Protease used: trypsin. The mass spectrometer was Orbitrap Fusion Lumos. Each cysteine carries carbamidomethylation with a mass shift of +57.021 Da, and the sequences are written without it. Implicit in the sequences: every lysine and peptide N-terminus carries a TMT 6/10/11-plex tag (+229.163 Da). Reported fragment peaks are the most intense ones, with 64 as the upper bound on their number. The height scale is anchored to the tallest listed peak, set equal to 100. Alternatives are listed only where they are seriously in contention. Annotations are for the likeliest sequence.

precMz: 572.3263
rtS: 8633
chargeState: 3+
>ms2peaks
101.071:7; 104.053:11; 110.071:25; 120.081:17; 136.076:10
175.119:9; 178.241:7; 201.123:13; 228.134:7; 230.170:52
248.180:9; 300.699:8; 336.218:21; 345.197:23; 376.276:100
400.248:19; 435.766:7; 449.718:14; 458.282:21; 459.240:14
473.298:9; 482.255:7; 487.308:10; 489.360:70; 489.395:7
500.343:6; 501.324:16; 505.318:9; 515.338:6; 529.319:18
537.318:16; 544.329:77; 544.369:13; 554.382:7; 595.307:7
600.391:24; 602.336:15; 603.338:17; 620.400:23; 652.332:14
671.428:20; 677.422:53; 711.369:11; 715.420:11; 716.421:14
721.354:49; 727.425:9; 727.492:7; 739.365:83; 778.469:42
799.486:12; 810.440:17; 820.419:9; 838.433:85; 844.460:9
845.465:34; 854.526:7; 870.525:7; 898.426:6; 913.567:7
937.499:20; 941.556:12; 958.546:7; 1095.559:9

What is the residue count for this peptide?
Peptide length = 12 residues.

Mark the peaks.
104.053 imm. M
120.081 imm. F
201.123 internal-VT
230.170 tag ion
376.276 y1
489.360 y2
595.307 b3
620.400 y3
652.332 b4
677.422 y4
711.369 a5
721.354 b5-H2O
739.365 b5
778.469 y5
810.440 a6
820.419 b6-H2O
838.433 b6
937.499 b7

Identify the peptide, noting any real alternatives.
1. FSMGSVVTGMLK | confident

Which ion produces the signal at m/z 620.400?
The signal at m/z 620.400 corresponds to y3, namely the last 3 residues (MLK), charge 1+.

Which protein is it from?
Acyl-CoA dehydrogenase family member 9 (ACAD9, A0ABI7WV24), residues 305 to 316.

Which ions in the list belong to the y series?
y1, y2, y3, y4 and y5.